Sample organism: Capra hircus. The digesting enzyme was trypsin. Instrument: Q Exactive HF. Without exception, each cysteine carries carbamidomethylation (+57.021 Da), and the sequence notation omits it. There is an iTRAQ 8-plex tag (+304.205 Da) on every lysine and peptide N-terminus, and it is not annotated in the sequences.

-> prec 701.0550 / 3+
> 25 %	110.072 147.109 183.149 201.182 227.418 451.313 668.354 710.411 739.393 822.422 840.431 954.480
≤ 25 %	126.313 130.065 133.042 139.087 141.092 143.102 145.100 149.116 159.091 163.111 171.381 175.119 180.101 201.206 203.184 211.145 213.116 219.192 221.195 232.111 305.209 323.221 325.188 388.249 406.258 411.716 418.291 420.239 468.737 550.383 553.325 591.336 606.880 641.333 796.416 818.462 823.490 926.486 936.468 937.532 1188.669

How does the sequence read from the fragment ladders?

Precursor: m/z 701.0550; charge: 3+; neutral mass: 2100.143 Da.

y ions, from the C-terminus, starting at water plus a proton (19.018):
y1 451.313: +432.295 = K(+304.21)
y2 550.383: +99.070 = V
y3 710.411: +160.028 = C(+57.02)
y4 823.490: +113.079 = L/I
y5 937.532: +114.042 = N
From the final y ion to the whole peptide (MH+): 1163.62 = an open gap

Beginning at a proton (1.007), read the b ions from the N-terminus:
b1 406.258: +405.251 = T with the terminal +304.21
b2 553.325: +147.067 = F
b3 668.354: +115.029 = D
b4 739.393: +71.039 = A
b5 840.431: +101.038 = T
b6 954.480: +114.049 = N

Between the cleavages of b 954.480 and y 937.532, by the precursor mass: 210.15 = a gap that fits L/I + P (order open)

From these steps alone: TFDATN[gap 210.15]NLCVK. Any L could be I.

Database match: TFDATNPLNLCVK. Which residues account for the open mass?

- PL: calculated 210.137, observed 210.15
The peptide's calculated mass is 2100.150 Da.

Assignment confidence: secure
Assignments:
133.042 → imm. C(cam)
183.149 → internal-PL-CO
211.145 → internal-PL
305.209 → whole tag
325.188 → internal-NPL
406.258 → b1
451.313 → y1
550.383 → y2
553.325 → b2
668.354 → b3
710.411 → y3
739.393 → b4
822.422 → b5-H2O
823.490 → y4
840.431 → b5
926.486 → a6
936.468 → b6-H2O
937.532 → y5
954.480 → b6